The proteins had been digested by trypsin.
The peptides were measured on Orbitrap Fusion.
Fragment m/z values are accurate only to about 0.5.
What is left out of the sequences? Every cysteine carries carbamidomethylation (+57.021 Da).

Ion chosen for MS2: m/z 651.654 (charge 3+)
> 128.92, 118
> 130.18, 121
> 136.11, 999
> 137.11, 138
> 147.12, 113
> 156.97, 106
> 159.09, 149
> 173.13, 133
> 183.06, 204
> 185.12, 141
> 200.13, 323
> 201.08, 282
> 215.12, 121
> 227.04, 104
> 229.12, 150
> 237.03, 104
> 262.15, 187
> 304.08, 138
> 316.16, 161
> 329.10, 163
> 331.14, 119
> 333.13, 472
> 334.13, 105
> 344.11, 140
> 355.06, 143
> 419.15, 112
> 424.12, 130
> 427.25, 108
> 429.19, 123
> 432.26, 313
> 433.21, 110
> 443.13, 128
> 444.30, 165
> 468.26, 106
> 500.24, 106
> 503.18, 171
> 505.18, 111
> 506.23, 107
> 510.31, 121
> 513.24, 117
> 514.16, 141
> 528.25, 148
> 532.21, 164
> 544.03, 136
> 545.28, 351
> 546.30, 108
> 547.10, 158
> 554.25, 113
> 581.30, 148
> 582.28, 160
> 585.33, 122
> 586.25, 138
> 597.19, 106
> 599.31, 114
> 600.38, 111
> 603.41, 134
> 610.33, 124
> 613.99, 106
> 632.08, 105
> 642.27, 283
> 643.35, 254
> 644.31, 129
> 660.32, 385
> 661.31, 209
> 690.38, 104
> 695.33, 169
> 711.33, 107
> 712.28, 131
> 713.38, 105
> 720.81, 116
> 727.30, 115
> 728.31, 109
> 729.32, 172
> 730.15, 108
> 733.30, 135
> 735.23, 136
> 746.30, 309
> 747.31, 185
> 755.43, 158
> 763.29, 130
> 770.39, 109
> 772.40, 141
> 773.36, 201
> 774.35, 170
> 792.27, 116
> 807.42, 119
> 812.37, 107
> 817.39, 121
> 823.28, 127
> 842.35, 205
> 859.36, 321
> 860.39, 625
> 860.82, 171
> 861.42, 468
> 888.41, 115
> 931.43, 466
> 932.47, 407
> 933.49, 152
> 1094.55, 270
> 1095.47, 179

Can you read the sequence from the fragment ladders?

The precursor m/z of 651.654 at charge 3+ translates to a neutral mass of 1951.940 Da.

Starting from water plus a proton (19.018), the y series reads from the C-terminus:
y1 147.12: +128.10 = K/Q
y2 262.15: +115.03 = D
y3 333.13: +70.98 = A
y4 432.26: +99.13 = V
y5 545.28: +113.02 = L/I
y6 660.32: +115.04 = D
y7 773.36: +113.04 = L/I
y8 860.39: +87.03 = S
y9 931.43: +71.04 = A
y10 1094.55: +163.12 = Y
The gap from the last y ion to the whole peptide (MH+) is 858.40, which corresponds to a stretch that the mass alone does not identify

b ladder (N-terminus first), start = proton (1.007):
b2 200.13: +199.12 = a gap (could be A + K/Q, in either order)
b3 329.10: +128.97 = E
b5 503.18: +174.08 = a mass that would fit S + S
b7 746.30: +243.12 = a gap (could be D + K/Q, or E + N, or G + W, or R + S, in either order)
b8 859.36: +113.06 = L/I

So far the sequence reads [199.12 Da]E[174.08 Da][243.12 Da]LYASLDLVAD(K/Q), with masses in place of the unread parts. L = Leu or Ile.

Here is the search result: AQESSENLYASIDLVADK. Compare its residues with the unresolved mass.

199.12 Da is AQ, whose residues add up to 199.096.
174.08 Da is SS, whose residues add up to 174.064.
243.12 Da is EN, whose residues add up to 243.086.
Its calculated mass is 1951.937 Da, and the precursor gives 1951.940.

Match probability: 0.99
Labelled peaks: 136.11 Imm-Y, 147.12 y1, 183.06 b2-NH3, 200.13 b2, 262.15 y2, 316.16 y3-NH3, 329.10 b3, 333.13 y3, 432.26 y4, 433.21 y4 M+1, 503.18 b5, 528.25 y5-NH3, 545.28 y5, 546.30 y5 M+1, 660.32 y6, 746.30 b7, 747.31 b7 M+1, 755.43 y7-H2O, 773.36 y7, 842.35 b8-NH3 or y8-H2O, 859.36 b8, 860.39 y8, 931.43 y9, 1094.55 y10, 1095.47 y10 M+1